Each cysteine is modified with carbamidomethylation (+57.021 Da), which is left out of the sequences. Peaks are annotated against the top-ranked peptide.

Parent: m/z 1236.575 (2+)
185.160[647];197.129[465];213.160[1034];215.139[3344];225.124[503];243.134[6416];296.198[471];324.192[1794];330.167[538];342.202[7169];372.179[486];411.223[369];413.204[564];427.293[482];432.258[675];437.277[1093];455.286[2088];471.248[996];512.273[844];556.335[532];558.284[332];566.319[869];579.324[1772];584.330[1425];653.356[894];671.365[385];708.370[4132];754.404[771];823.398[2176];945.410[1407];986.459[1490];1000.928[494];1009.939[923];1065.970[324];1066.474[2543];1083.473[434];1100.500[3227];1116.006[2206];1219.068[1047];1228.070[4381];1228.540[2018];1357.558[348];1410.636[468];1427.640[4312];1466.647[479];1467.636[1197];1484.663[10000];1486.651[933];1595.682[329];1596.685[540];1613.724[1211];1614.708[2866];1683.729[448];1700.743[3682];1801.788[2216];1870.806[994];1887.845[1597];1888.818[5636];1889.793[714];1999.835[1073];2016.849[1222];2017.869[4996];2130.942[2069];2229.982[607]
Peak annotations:
internal IV: 213.160
a2: 215.139
b2-H2O: 225.124
b2: 243.134
b3-H2O: 324.192
internal IES: 330.167
b3: 342.202
a4: 427.293
y3: 432.258
b4-H2O: 437.277
b4: 455.286
a5: 556.335
b5-H2O: 566.319
y4: 579.324
b5: 584.330
b6-H2O: 653.356
b6: 671.365
y5: 708.370
b7-H2O: 754.404
y6: 823.398
y7: 986.459
y17-NH3 2+: 1000.928
y18 2+: 1065.970
y8-NH3: 1083.473
y8: 1100.500
p-NH3 2+: 1228.070
y11: 1427.640
y12-H2O: 1466.647
y12-NH3: 1467.636
y12: 1484.663
y13-H2O: 1595.682
y13-NH3: 1596.685
y13: 1613.724
y14-NH3: 1683.729
y14: 1700.743
y15: 1801.788
y16-H2O: 1870.806
y16: 1888.818
y17-H2O: 1999.835
y17: 2017.869
y18: 2130.942
Match: EIVIESTSEGPTENYDEFREK
Estimated confidence: firm
Lower-ranked matches: nothing close
Modifications: none
Share of listed intensity explained: 78%
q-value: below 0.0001
Protein match: Cofilin (SMACR_12757, A0A8S9A0L3)
Position in protein: 18-38
Species: Sordaria macrospora
Observed mass: 2471.135 Da

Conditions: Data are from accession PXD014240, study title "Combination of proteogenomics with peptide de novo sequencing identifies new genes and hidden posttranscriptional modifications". The sample under study is from Sordaria macrospora. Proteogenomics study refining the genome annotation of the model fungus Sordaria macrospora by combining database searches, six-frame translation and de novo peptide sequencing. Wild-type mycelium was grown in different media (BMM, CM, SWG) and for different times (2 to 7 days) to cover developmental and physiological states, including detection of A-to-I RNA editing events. Sample conditions: strain: R19027 (wild type); genotype: wild type; genome: PRJNA391581; material: mycelium; time: 7 days; medium: BMM liquid medium; method: trypsin digestion, pH 8. Peptides were generated by digestion with trypsin.